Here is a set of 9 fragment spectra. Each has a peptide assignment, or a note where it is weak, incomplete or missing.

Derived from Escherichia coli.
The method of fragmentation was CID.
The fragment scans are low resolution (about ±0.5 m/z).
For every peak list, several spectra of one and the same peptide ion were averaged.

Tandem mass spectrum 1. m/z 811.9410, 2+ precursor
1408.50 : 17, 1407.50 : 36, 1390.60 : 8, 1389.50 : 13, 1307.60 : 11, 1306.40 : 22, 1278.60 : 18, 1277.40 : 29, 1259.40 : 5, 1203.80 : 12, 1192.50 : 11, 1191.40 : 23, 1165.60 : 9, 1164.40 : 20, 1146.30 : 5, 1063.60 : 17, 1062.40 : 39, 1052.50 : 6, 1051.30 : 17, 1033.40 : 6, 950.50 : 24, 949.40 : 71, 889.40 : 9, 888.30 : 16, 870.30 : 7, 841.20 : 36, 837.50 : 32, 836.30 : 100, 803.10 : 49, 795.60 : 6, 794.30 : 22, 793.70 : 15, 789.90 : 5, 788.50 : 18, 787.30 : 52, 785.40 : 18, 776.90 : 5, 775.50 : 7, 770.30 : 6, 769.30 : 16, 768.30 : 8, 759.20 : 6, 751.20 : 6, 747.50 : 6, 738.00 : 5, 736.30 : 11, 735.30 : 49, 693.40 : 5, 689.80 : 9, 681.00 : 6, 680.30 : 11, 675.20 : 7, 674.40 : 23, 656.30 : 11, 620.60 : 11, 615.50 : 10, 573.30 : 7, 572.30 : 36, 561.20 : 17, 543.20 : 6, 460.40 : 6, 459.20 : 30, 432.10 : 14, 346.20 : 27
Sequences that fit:
  SKTDELITYLIGNR: secure, 99%
PTMs: none; Bond coverage: 11 of 13; Taxon: Escherichia coli
What each peak is:
346.20  y3
432.10  b4
459.20  y4
460.40  y4 M+1
543.20  b5-H2O
561.20  b5
572.30  y5
573.30  y5 M+1
656.30  b6-H2O
674.40  b6
735.30  y6
736.30  y6 M+1
768.30  y13^2+
769.30  b7-H2O
787.30  b7
803.10  prec-H2O^2+
836.30  y7
870.30  b8-H2O
888.30  b8
889.40  b8 M+1
949.40  y8
950.50  y8 M+1
1033.40  b9-H2O
1051.30  b9
1052.50  b9 M+1
1062.40  y9
1063.60  y9 M+1
1146.30  b10-H2O
1164.40  b10
1165.60  b10 M+1
1191.40  y10
1192.50  y10 M+1
1259.40  b11-H2O
1277.40  b11
1278.60  b11 M+1
1306.40  y11
1307.60  y11 M+1
1389.50  y12-H2O
1390.60  y12-H2O M+1
1407.50  y12
1408.50  y12 M+1

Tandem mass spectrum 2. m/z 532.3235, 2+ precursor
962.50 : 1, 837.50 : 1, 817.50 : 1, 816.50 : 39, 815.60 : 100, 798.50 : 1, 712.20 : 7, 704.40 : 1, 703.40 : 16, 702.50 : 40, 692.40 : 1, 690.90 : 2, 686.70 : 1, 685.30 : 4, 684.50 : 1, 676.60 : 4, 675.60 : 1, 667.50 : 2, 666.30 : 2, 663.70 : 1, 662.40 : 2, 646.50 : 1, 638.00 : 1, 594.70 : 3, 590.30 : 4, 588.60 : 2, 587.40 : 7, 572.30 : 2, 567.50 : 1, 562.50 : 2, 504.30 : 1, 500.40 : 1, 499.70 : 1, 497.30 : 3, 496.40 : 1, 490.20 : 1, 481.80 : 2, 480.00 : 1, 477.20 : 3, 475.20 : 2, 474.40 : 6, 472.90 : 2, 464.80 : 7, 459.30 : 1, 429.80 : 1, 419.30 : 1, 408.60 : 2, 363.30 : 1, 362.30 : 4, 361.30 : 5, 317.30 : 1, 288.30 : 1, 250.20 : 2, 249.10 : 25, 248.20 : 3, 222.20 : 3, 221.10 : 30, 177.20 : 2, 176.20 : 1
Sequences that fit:
  TFIDLIITK: secure, 99%
PTMs: none; Bond coverage: 7 of 8; Taxon: Escherichia coli
What each peak is:
221.10  a2
248.20  y2
249.10  b2
361.30  y3
474.40  y4
475.20  y4 M+1
477.20  b4
481.80  y8^2+
587.40  y5
588.60  y5 M+1
590.30  b5
702.50  y6
815.60  y7

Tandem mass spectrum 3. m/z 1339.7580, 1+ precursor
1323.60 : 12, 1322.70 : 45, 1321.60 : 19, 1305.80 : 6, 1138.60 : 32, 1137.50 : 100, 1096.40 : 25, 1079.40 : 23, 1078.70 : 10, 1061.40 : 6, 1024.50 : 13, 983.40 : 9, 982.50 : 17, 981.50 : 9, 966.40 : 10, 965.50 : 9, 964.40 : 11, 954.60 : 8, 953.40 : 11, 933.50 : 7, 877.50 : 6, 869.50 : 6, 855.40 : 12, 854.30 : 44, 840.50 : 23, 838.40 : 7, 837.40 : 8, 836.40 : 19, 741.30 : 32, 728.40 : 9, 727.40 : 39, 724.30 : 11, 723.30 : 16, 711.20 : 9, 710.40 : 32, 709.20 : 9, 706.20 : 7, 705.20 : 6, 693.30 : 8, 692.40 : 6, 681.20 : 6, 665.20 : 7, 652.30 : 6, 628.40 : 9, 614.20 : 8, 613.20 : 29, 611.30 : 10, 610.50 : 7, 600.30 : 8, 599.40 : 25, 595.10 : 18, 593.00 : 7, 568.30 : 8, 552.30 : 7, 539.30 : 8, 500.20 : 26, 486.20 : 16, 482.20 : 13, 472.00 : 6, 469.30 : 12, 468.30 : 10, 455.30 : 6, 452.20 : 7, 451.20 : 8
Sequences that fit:
  SDIALIQIQNPK: secure, 99%
PTMs: none; Bond coverage: 9 of 11; Taxon: Escherichia coli
What each peak is:
468.30  y4-H2O
486.20  y4
500.20  b5
595.10  b6-H2O
613.20  b6
614.20  b6 M+1
710.40  y6-NH3
723.30  b7-H2O
727.40  y6
728.40  y6 M+1
741.30  b7
836.40  b8-H2O
837.40  b8-H2O M+1
840.50  y7
854.30  b8
855.40  b8 M+1
953.40  y8
954.60  y8 M+1
964.40  b9-H2O
982.50  b9
983.40  b9 M+1
1024.50  y9
1096.40  b10
1137.50  y10
1138.60  y10 M+1
1321.60  prec-H2O
1322.70  prec-NH3

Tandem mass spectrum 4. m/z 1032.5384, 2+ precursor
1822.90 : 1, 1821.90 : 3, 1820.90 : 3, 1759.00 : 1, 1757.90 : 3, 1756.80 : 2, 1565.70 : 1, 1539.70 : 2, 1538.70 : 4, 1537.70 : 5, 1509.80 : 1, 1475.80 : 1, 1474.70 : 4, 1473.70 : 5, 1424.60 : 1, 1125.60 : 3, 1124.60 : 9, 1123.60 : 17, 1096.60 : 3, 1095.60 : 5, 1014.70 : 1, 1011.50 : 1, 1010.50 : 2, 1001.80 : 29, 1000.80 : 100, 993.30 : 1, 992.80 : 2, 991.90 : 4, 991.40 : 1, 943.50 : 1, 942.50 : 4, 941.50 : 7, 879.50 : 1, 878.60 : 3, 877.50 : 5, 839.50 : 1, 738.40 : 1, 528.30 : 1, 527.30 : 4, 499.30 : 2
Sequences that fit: no confident match

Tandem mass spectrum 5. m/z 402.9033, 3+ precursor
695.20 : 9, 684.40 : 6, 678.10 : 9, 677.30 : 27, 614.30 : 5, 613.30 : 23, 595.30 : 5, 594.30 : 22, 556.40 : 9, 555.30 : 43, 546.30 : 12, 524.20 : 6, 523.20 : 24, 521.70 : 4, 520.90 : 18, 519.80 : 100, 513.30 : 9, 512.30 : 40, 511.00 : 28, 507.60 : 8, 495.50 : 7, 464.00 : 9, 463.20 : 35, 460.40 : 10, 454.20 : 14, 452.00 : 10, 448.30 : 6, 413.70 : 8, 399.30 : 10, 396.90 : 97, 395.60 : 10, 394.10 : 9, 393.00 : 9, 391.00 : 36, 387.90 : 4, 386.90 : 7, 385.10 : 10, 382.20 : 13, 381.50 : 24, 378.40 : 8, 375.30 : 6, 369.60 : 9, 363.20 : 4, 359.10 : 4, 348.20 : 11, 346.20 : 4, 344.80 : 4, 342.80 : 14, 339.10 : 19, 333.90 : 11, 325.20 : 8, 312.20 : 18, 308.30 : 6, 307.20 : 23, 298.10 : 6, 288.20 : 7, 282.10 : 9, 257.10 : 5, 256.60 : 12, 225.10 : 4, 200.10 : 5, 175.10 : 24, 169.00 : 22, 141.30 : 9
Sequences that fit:
  PAIVAAATLSHR: secure, 99%
PTMs: none; Bond coverage: 11 of 11; Taxon: Escherichia coli
What each peak is:
169.00  b2
175.10  y1
200.10  y3^2+
256.60  y4^2+
282.10  b3
307.20  y5^2+
312.20  y2
342.80  y6^2+
348.20  b8^2+
363.20  b4-H2O
378.40  y7^2+
382.20  y3-NH3
396.90  prec-H2O^3+
399.30  y3
413.70  y8^2+
448.30  b10^2+
463.20  y9^2+
512.30  y4
513.30  y4 M+1
519.80  y10^2+
523.20  b6
524.20  b6 M+1
555.30  y11^2+
594.30  b7
613.30  y5
614.30  y5 M+1
684.40  y6

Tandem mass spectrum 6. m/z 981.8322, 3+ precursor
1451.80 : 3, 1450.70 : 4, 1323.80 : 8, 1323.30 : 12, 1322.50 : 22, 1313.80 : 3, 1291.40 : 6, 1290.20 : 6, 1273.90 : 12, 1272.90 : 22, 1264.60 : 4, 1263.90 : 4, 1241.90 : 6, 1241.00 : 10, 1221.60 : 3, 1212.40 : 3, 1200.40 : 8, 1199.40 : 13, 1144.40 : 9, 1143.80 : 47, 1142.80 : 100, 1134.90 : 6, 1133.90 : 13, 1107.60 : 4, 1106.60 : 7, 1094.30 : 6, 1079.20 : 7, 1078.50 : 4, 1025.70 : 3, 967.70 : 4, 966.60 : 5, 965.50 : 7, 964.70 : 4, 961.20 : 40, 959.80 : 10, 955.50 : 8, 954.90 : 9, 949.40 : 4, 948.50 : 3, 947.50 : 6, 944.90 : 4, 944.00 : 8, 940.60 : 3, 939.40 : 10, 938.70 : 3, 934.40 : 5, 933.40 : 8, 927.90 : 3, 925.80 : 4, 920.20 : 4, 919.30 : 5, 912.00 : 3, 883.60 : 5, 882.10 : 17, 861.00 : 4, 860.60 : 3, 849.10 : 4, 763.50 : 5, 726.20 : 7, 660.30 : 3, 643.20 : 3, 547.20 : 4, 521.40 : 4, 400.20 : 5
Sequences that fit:
  NWVM[Oxidation]IPHVTHFDKTDITELEAFRK: probable, 90%
PTMs: oxidation on M4; Bond coverage: 11 of 23; Taxon: Escherichia coli
What each peak is:
400.20  b3
521.40  y4
547.20  b4
660.30  b5
763.50  y6
882.10  y22^3+
933.40  b23^3+
1025.70  y17^2+
1106.60  y9
1107.60  y9 M+1
1133.90  y19-H2O^2+ or y19-NH3^2+
1142.80  y19^2+
1199.40  y20^2+
1221.60  y10
1272.90  y21^2+
1322.50  y22^2+ or y11
1450.70  y12
1451.80  y12 M+1

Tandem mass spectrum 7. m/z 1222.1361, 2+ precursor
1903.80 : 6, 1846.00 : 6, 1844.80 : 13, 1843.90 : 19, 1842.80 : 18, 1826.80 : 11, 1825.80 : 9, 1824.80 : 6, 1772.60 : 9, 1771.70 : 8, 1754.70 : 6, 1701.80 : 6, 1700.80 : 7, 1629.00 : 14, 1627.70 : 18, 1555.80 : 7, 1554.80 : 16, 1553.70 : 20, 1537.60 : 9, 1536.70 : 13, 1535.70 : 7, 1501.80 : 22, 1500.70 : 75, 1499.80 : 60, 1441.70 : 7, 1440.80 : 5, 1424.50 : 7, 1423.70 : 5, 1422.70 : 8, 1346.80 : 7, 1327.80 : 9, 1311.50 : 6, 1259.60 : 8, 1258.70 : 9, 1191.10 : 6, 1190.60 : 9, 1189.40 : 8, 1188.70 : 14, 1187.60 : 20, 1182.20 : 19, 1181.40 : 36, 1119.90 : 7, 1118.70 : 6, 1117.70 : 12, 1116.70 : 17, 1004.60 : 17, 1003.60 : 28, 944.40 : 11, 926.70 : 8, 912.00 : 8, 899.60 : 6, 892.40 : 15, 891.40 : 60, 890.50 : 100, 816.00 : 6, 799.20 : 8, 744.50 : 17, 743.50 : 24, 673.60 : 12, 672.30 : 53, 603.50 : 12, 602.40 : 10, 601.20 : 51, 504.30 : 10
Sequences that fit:
  QALVEQM[Oxidation]QPGSAALIFAAPEVTR: secure, 99%
PTMs: oxidation on M7; Bond coverage: 12 of 22; Taxon: Escherichia coli
What each peak is:
504.30  y4
601.20  y5
672.30  y6
673.60  y13^2+
743.50  y7
799.20  b7-NH3
890.50  y8
891.40  y8 M+1
944.40  b8
1003.60  y9
1004.60  y9 M+1
1116.70  y10
1117.70  y10 M+1
1187.60  y11
1188.70  y11 M+1
1258.70  y12
1259.60  y12 M+1
1327.80  b13 or y13-H2O
1422.70  b14-H2O
1440.80  b14
1499.80  y15
1535.70  b15-H2O
1536.70  b15-NH3
1537.60  b15-NH3 M+1
1553.70  b15
1554.80  b15 M+1
1627.70  y16
1700.80  b16
1701.80  b16 M+1
1754.70  b17-NH3
1771.70  b17
1772.60  b17 M+1
1824.80  b18-H2O
1825.80  b18-NH3
1826.80  b18-NH3 M+1
1842.80  b18
1843.90  b18 M+1

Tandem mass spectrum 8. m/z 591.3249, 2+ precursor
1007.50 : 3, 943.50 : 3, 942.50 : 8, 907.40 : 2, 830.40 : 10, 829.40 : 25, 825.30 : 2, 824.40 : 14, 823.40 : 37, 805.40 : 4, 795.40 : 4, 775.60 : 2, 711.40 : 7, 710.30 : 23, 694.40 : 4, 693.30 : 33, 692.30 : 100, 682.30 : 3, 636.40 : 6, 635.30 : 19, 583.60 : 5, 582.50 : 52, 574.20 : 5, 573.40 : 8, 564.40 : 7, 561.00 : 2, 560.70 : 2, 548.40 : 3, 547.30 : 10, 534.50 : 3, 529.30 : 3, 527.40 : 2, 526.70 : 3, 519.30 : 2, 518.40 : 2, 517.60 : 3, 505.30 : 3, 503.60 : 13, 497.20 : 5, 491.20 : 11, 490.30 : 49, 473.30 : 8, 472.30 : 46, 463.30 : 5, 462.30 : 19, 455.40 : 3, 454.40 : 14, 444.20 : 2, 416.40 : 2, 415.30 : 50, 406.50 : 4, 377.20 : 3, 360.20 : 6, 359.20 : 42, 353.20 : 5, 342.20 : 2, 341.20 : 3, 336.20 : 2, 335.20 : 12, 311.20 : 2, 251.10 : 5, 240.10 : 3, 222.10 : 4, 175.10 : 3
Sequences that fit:
  Q[Gln->pyro-Glu]KLHGYLPSR: secure, 99%
PTMs: cyclisation to pyroglutamate on Q1; Bond coverage: 7 of 9; Taxon: Escherichia coli
What each peak is:
175.10  y1
222.10  b2-H2O
240.10  b2
335.20  b3-H2O
341.20  y3-H2O
353.20  b3
359.20  y3
360.20  y3 M+1
415.30  y7^2+
462.30  a4
472.30  y4
490.30  b4
491.20  b4 M+1
519.30  a5
529.30  b5-H2O
547.30  b5
548.40  b5 M+1
582.50  prec-H2O^2+
635.30  y5
636.40  y5 M+1
682.30  a6
692.30  y6
693.30  y6 M+1
710.30  b6
711.40  b6 M+1
795.40  a7
805.40  b7-H2O
823.40  b7
824.40  b7 M+1
829.40  y7
830.40  y7 M+1
942.50  y8
943.50  y8 M+1
1007.50  b9

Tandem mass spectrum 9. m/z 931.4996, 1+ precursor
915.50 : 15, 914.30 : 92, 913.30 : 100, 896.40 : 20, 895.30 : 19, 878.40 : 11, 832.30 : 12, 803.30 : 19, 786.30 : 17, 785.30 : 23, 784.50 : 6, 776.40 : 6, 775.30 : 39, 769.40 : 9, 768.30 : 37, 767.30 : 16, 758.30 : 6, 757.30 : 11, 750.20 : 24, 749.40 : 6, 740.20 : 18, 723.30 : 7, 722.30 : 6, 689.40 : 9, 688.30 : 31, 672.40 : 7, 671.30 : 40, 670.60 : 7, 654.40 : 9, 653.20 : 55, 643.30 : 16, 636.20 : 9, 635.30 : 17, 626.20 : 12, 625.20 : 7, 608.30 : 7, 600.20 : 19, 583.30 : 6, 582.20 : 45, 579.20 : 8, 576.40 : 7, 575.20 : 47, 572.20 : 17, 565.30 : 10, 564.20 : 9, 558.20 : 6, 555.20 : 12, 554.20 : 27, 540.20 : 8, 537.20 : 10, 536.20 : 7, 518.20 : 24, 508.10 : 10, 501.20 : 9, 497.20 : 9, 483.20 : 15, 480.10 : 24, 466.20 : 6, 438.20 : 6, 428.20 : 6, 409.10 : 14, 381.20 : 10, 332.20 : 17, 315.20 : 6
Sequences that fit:
  VGSLGWANK: secure, 99%
PTMs: none; Bond coverage: 8 of 8; Taxon: Escherichia coli
What each peak is:
332.20  y3
501.20  y4-NH3
518.20  y4
572.20  a6
575.20  y5
582.20  b6-H2O
583.30  b6-H2O M+1
600.20  b6
643.30  a7
653.20  b7-H2O
671.30  b7
672.40  b7 M+1
688.30  y6
689.40  y6 M+1
757.30  y7-H2O or a8
767.30  b8-H2O
768.30  b8-NH3
769.40  b8-NH3 M+1
775.30  y7
776.40  y7 M+1
785.30  b8
832.30  y8
913.30  prec-H2O